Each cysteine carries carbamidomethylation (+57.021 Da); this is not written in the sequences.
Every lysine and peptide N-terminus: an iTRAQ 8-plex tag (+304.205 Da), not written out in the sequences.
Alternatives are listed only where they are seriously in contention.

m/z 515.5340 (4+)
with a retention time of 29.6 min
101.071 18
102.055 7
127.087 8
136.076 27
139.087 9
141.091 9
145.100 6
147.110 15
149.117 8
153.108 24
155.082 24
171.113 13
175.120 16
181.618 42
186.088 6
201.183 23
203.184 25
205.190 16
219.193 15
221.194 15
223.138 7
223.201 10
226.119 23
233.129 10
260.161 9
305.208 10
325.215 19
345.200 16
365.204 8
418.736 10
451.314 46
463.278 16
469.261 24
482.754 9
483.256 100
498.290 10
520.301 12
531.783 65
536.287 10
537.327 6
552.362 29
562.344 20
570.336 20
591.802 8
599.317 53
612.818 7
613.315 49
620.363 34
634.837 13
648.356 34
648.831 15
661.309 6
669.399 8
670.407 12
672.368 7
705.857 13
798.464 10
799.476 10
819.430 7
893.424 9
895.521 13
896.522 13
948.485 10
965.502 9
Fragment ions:
483.256 b(6)^2
531.783 b(7)^2
613.315 b(8)^2
451.314 y(1)
552.362 y(2)
136.076 immonium Y
325.215 y(3)^2
345.200 b(4)^2
648.831 b(9)^2
705.857 b(10)^2
418.736 b(5)^2
948.485 b(6)-NH3
305.208 whole tag
965.502 b(6)
102.055 immonium E
672.368 b(4)-NH3
819.430 b(5)-NH3
Candidates:
#1 GGNRFEPYANPTK (0.99)
Modified residues: only the fixed ones
Formula: C78[13C]14H143N25[15N]2O26
Mass error: -1.9 ppm
Share of listed intensity explained: 38%
Cleavages seen: 9 of 12
Order not shown by the fragments: G1-R4

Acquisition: Species of origin: Capra hircus. Proteins were digested with trypsin. Acquisition was done on Q Exactive HF.